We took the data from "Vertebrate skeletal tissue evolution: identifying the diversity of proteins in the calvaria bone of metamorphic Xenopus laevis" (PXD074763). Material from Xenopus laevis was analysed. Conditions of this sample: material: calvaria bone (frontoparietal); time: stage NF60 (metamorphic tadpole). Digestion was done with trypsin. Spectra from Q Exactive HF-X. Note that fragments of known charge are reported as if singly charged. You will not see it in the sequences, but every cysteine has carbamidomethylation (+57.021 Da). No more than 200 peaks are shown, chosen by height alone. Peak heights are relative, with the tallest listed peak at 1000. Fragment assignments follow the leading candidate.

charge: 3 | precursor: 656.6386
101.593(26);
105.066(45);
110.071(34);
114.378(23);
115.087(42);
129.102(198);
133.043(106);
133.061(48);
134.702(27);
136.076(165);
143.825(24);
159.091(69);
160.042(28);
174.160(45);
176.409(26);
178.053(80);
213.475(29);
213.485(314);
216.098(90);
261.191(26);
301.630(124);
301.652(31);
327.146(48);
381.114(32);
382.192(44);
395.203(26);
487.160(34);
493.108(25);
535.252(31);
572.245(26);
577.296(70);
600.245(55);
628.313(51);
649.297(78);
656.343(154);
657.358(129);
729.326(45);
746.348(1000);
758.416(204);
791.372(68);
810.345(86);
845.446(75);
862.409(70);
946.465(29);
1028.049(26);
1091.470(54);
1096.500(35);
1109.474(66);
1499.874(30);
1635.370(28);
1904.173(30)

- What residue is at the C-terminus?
  Lysine, K.

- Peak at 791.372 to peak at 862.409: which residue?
  A difference of 71.037 is observed; it matches alanine (A), residue mass 71.037.

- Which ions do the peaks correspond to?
  105.066 is b2-NH3 2+; 129.102 is y1-H2O; 133.043 is immonium C(cam); 136.076 is immonium Y; 487.160 is PNDC internal; 535.252 is y4; 600.245 is PNDCL internal; 628.313 is b5; 649.297 is y5; 729.326 is y6-NH3; 746.348 is y6; 791.372 is b6; 862.409 is b7; 946.465 is y8; 1091.470 is b9-H2O; 1109.474 is b9

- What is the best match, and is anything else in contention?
  KPLECYACSLPNDCLK (99%)

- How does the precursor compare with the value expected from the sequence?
  theoretical_mz=656.6390; error=-0.6 ppm.